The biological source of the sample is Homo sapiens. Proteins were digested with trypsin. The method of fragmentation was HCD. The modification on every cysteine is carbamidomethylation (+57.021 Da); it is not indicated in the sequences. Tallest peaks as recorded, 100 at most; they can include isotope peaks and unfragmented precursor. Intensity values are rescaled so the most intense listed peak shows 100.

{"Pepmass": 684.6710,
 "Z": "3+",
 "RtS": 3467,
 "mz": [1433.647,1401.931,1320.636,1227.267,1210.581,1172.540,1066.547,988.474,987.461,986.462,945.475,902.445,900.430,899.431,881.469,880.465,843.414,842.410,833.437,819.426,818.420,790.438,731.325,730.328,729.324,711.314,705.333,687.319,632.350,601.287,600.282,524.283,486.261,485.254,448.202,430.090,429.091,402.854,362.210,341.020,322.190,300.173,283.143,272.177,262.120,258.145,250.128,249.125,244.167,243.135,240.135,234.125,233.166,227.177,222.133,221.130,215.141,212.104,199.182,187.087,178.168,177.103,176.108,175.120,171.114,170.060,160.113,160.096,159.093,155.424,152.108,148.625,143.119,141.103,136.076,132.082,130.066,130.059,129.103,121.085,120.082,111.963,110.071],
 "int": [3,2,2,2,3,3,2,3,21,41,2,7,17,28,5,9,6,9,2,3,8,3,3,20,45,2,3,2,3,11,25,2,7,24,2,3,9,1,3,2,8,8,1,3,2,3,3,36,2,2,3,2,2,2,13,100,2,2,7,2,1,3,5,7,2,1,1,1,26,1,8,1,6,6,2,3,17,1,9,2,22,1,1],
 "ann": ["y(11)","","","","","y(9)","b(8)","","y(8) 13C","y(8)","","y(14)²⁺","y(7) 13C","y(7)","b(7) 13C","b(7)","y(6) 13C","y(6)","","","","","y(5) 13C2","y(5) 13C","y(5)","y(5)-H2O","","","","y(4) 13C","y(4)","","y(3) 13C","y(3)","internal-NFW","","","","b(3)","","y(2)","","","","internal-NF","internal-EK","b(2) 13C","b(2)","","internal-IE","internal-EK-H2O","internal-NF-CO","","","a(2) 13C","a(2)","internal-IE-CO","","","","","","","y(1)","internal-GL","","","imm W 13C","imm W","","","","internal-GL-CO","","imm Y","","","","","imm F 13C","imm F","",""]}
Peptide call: TFIEKNFWSGLEDYFR
Posterior probability: 0.99
Bond coverage: 12 of 15
Species: Homo sapiens
Order taken from the database: T1-F2, E4-K5, N6-F7